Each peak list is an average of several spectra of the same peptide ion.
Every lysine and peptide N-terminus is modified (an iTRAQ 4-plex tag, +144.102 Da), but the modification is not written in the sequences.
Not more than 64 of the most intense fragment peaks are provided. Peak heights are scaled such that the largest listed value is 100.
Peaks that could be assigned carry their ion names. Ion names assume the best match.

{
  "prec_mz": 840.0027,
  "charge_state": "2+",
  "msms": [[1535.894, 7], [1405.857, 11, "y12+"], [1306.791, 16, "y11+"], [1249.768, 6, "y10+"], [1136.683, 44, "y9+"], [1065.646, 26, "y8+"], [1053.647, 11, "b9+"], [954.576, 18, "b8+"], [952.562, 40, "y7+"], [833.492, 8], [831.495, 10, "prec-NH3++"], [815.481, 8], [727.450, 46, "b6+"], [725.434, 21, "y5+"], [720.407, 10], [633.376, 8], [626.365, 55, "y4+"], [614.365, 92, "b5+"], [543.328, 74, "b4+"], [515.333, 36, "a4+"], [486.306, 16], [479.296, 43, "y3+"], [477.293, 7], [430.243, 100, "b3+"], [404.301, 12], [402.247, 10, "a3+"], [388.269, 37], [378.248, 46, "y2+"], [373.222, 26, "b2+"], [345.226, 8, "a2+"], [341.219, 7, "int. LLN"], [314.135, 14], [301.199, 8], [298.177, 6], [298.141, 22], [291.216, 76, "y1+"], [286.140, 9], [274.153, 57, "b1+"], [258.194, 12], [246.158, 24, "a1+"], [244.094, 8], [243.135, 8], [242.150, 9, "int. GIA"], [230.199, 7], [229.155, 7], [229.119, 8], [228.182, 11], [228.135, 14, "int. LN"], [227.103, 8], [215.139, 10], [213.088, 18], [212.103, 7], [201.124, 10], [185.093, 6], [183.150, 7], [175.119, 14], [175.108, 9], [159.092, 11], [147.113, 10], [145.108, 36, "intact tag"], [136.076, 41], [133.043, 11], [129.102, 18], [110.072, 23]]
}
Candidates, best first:
1) EVGIALLNVFTSK (0.99)
Modified residues: only the fixed ones | Formula: C72[13C]6H131N17[15N]2O21 | Calculated mass: 1677.9909 Da | Matched intensity: 69% | Backbone bonds with an ion: 11 of 12

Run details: Sample source (organism): Plasmodium falciparum. Which fragmentation method? HCD.